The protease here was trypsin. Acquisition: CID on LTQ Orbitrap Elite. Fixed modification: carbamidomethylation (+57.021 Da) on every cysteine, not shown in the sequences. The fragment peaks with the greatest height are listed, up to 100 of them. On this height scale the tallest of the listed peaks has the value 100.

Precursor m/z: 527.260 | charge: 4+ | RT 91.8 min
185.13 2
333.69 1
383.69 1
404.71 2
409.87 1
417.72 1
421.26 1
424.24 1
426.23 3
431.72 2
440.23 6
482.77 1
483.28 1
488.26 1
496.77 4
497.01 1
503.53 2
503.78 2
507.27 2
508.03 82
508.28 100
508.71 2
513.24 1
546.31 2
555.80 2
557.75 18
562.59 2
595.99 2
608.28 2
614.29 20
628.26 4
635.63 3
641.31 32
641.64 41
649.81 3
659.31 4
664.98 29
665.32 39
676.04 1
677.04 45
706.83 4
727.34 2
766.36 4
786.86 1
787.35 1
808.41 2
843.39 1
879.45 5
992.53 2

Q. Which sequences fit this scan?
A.
* IAVHLCNALVCQVDNDHK (prob. 0.99)

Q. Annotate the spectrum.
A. 513.24 is y4, 727.34 is y6, 557.75 is y9^2, 614.29 is y10^2, 409.87 is y10^3, 649.81 is y11^2, 706.83 is y12^2, 843.39 is y14^2, 562.59 is y14^3, 608.28 is y15^3, 641.31 is y16^3, 664.98 is y17^3, 185.13 is b2, 421.26 is b4, 808.41 is b7, 404.71 is b7^2, 879.45 is b8, 440.23 is b8^2, 992.53 is b9, 496.77 is b9^2, 546.31 is b10^2, 431.72 is b8-NH3^2, 488.26 is b9-NH3^2, 641.64 is y16^3 M+1, 665.32 is y17^3 M+1

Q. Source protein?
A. Protein zer-1 homolog (Zer1, Q80ZJ6), residues 511 to 528.